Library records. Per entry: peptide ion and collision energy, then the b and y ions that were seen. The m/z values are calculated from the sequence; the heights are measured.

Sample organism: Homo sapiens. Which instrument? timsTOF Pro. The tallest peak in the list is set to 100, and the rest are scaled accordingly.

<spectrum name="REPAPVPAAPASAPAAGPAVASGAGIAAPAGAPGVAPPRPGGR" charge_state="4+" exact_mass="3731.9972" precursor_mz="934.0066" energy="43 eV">
<x>368.714 374.211 386.215 409.730 445.248 454.241 493.775 529.293 572.809 594.833 608.328 650.362 656.854 678.878 692.373 714.397 727.891 736.421 749.916 756.402 807.458 818.452 834.968 840.447 870.487 889.489 889.981 898.998 906.527 925.500 942.514 963.548 969.016 978.032 1027.566 1063.085 1111.611 1131.638 1140.122 1144.611 1153.616 1175.641 1188.660 1211.159 1215.648 1259.686 1259.697 1295.204 1338.720 1356.750 1385.735 1454.775</x>
<height>49 41 34 69 67 36 60 37 36 30 49 61 46 44 37 59 28 38 63 61 16 8 58 43 36 41 18 23 37 28 40 18 34 30 30 43 100 15 44 17 68 35 8 31 33 32 49 36 75 11 15 8</height>
<label>"y7²⁺" "b7²⁺" "y4" "b8²⁺" "b9²⁺" "b4" "b10²⁺" "b11²⁺" "b12²⁺" "y13²⁺" "b13²⁺" "b6" "b14²⁺" "y15²⁺" "b15²⁺" "y16²⁺" "b16²⁺" "y7" "y17²⁺" "b17²⁺" "y8" "b8" "y19²⁺" "b19²⁺" "y20²⁺" "b9" "b20²⁺" "y21²⁺" "y9" "b21²⁺" "y22²⁺" "y10" "b22²⁺" "y23²⁺" "y24²⁺" "y25²⁺" "y26²⁺" "y12" "y27²⁺" "b12" "b27²⁺" "y28²⁺" "y13" "y29²⁺" "b13" "y30²⁺" "y14" "y31²⁺" "y32²⁺" "y15" "b33²⁺" "b16"</label>
</spectrum>

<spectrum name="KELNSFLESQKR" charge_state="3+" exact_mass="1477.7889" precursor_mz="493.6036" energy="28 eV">
<x>303.214 324.177 431.272 485.272 497.769 518.305 554.791 647.347 675.854 719.372 760.431 994.532 1108.575</x>
<height>48 61 65 49 46 20 19 100 33 52 36 31 20</height>
<label>"y2" "y5²⁺" "y3" "b4" "y8²⁺" "y4" "y9²⁺" "y5" "y11²⁺" "b6" "y6" "y8" "y9"</label>
</spectrum>

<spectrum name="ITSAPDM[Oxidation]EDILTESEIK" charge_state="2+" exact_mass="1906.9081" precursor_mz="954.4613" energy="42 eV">
<x>215.139 260.197 302.171 373.208 389.239 470.261 476.271 585.288 605.314 706.362 732.323 819.446 861.366 932.530 976.393 1047.557 1089.477 1176.599 1202.561 1323.635 1519.683 1535.714</x>
<height>59 59 100 59 65 71 70 25 95 58 43 59 42 68 30 58 40 38 11 70 46 45</height>
<label>"b2" "y2" "b3" "b4" "y3" "b5" "y4" "b6" "y5" "y6" "b7" "y7" "b8" "y8" "b9" "y9" "b10" "y10" "b11" "y11" "b14" "y13"</label>
</spectrum>

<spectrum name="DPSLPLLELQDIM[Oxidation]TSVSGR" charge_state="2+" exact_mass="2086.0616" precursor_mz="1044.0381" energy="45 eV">
<x>213.087 232.140 300.119 319.172 413.203 418.241 505.273 510.256 606.321 623.340 736.424 753.356 865.467 866.440 978.551 981.467 1106.609 1109.526 1221.636 1222.610 1334.720 1351.652 1464.736 1674.873</x>
<height>79 20 58 29 41 35 22 28 56 37 100 35 41 48 31 42 20 8 35 31 39 67 42 8</height>
<label>"b2" "y2" "b3" "y3" "b4" "y4" "y5" "b5" "y6" "b6" "b7" "y7" "b8" "y8" "b9" "y9" "b10" "y10" "b11" "y11" "b12" "y12" "y13" "y15"</label>
</spectrum>

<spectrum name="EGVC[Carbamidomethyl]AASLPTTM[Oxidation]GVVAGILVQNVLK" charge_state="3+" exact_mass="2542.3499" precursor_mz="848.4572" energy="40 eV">
<x>260.197 286.140 301.187 359.265 446.170 473.308 517.208 588.245 601.367 675.277 700.435 788.361 813.519 878.505 926.603 935.048 978.564 983.625 986.461 1054.662 1087.509 1153.730 1291.566 1309.820</x>
<height>39 59 34 32 6 15 27 50 30 49 81 70 100 66 7 8 34 91 27 41 25 38 7 46</height>
<label>"y2" "b3" "y5²⁺" "y3" "b4" "y4" "b5" "b6" "y5" "b7" "y6" "b8" "y7" "y17²⁺" "y8" "y18²⁺" "y19²⁺" "y9" "b10" "y10" "b11" "y11" "b13" "y13"</label>
</spectrum>

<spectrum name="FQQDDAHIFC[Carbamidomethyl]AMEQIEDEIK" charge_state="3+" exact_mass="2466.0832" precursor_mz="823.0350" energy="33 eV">
<x>260.197 276.134 373.700 389.239 404.193 421.675 437.729 478.217 502.251 504.266 519.220 551.751 567.771 603.290 631.767 633.309 634.247 667.285 683.305 705.284 732.805 746.393 797.327 842.343 861.356 874.452 881.911 917.429 917.898 955.427 974.943 982.419 1003.494 1032.456 1039.933 1096.485 1104.454 1134.535 1160.515 1160.996 1205.572 1262.526 1333.563 1365.603 1464.604 1593.646</x>
<height>43 88 78 34 34 69 77 17 56 66 60 59 34 37 72 90 17 100 66 8 40 66 34 33 36 52 47 57 44 41 58 57 53 69 18 94 36 34 46 9 8 28 30 8 45 8</height>
<label>"y2" "b2" "y6²⁺" "y3" "b3" "b7²⁺" "y7²⁺" "b8²⁺" "y8²⁺" "y4" "b4" "b9²⁺" "y9²⁺" "y10²⁺" "b10²⁺" "y5" "b5" "b11²⁺" "y11²⁺" "b6" "b12²⁺" "y6" "b13²⁺" "b7" "b14²⁺" "y7" "y14²⁺" "y15²⁺" "b15²⁺" "b8" "y16²⁺" "b16²⁺" "y8" "y17²⁺" "b17²⁺" "y18²⁺" "b18²⁺" "y9" "y19²⁺" "b19²⁺" "y10" "b10" "b11" "y11" "b12" "b13"</label>
</spectrum>

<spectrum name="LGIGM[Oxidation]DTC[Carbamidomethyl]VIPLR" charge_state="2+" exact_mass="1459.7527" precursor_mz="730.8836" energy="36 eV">
<x>284.197 288.203 385.256 488.254 498.340 597.408 603.281 757.439 858.487 864.359 963.427 973.514 1076.511 1120.549 1177.570 1286.648 1347.676</x>
<height>22 30 100 12 28 23 15 13 25 4 14 21 7 13 16 12 11</height>
<label>"b3" "y2" "y3" "b5" "y4" "y5" "b6" "y6" "y7" "b8" "b9" "y8" "b10" "y9" "y10" "b12" "y12"</label>
</spectrum>

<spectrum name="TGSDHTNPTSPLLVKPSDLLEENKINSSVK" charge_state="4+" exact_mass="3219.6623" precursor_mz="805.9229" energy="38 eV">
<x>246.108 246.181 300.125 333.213 361.135 388.237 405.672 420.245 445.259 498.194 499.712 509.780 534.288 548.239 574.301 599.242 604.781 630.843 647.372 661.323 687.385 710.857 713.285 744.899 775.467 788.415 810.338 836.941 889.510 900.989 911.385 924.460 950.523 981.002 998.417 1007.065 1018.553 1063.607 1102.066 1112.133 1147.595 1155.649 1208.554 1223.608 1260.679 1287.656 1321.638 1575.822</x>
<height>36 19 33 31 26 38 77 38 31 37 27 30 37 8 43 73 77 34 52 78 42 39 77 58 33 33 23 100 34 51 33 54 20 50 44 9 20 35 49 43 32 38 39 29 14 25 14 6</height>
<label>"b3" "y2" "b6²⁺" "y3" "b4" "y7²⁺" "b8²⁺" "y4" "y8²⁺" "b5" "b10²⁺" "y9²⁺" "y5" "b11²⁺" "y10²⁺" "b6" "b12²⁺" "y11²⁺" "y6" "b13²⁺" "y12²⁺" "b14²⁺" "b7" "y13²⁺" "y7" "y14²⁺" "b8" "y15²⁺" "y8" "y16²⁺" "b9" "b18²⁺" "y17²⁺" "b19²⁺" "b10" "y18²⁺" "y9" "y19²⁺" "b21²⁺" "y20²⁺" "y10" "y21²⁺" "b12" "b23²⁺" "y11" "b24²⁺" "b13" "y14"</label>
</spectrum>

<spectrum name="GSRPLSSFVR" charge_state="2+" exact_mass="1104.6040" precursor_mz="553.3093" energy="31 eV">
<x>301.162 511.299 595.320 598.331 685.363 708.404 805.457 832.431 931.500</x>
<height>38 16 55 43 67 49 100 32 20</height>
<label>"b3" "b5" "y5" "b6" "b7" "y6" "y7" "b8" "b9"</label>
</spectrum>

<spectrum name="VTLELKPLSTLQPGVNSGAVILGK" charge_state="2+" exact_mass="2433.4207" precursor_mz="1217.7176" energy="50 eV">
<x>430.302 443.250 657.429 1195.730 1352.790</x>
<height>100 98 78 52 31</height>
<label>"y4" "b4" "y7" "b11" "y14"</label>
</spectrum>

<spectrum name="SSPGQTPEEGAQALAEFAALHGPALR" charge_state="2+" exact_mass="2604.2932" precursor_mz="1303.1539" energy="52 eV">
<x>513.314 558.252 650.373 763.457 784.347 834.494 905.532 1052.600 1240.544 1252.680</x>
<height>62 34 75 35 59 100 37 25 30 12</height>
<label>"y5" "b6" "y6" "y7" "b8" "y8" "y9" "y10" "b13" "y12"</label>
</spectrum>

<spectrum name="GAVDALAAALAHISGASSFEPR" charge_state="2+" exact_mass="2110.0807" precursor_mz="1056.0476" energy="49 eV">
<x>272.172 414.198 527.282 548.283 598.320 635.315 669.357 722.347 740.394 793.384 850.405 853.478 924.515 937.437 1050.521 1061.574 1174.658 1187.580 1258.617 1318.711 1371.702 1442.739 1513.776 1584.813</x>
<height>20 11 83 39 33 67 100 56 37 58 49 29 21 33 61 40 26 47 39 54 21 23 11 37</height>
<label>"y2" "b5" "b6" "y4" "b7" "y5" "b8" "y6" "b9" "y7" "y8" "b10" "b11" "y9" "y10" "b12" "b13" "y11" "y12" "b15" "y13" "y14" "y15" "y16"</label>
</spectrum>